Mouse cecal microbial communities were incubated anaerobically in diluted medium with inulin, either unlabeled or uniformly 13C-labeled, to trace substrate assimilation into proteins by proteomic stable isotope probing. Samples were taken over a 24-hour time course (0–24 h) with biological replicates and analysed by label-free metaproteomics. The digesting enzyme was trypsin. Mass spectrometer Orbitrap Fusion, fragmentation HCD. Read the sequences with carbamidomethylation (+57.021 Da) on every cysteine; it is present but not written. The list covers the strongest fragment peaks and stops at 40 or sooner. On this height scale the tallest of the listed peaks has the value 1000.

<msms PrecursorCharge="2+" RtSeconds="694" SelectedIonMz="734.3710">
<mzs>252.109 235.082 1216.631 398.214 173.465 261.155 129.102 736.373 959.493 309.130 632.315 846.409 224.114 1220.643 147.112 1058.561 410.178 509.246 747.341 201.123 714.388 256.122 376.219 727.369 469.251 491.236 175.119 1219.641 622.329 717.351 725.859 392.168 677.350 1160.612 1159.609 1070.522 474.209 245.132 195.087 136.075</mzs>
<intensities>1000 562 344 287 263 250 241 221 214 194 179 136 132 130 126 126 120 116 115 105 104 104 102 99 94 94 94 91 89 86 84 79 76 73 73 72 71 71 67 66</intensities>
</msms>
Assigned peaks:
147.112	y1 +K
261.155	y2 +N
398.214	y3 +H
469.251	y4 +A
632.315	y5 +Y
747.341	y6 +D
846.409	y7 +V
959.493	y8 +I
1058.561	y9 +V
1159.609	y10 +T
1216.631	y11 +G
677.350	y12++ +H
252.109	b2 +NH
309.130	b3 +G
410.178	b4 +T
509.246	b5 +V
622.329	b6 +I
1070.522	b10
129.102	y1-H2O
235.082	b2-NH3
392.168	b4-H2O
491.236	b5-H2O
224.114	a2
725.859	precursor-NH3++
195.087	internal-HG
201.123	internal-TV
136.075	Y immonium
1160.612	y10 M+1
Rank 1: NHGTVIVDYAHNK
How sure: 99%
Calculated mass: 1466.7266 Da | Bonds covered: 12 of 12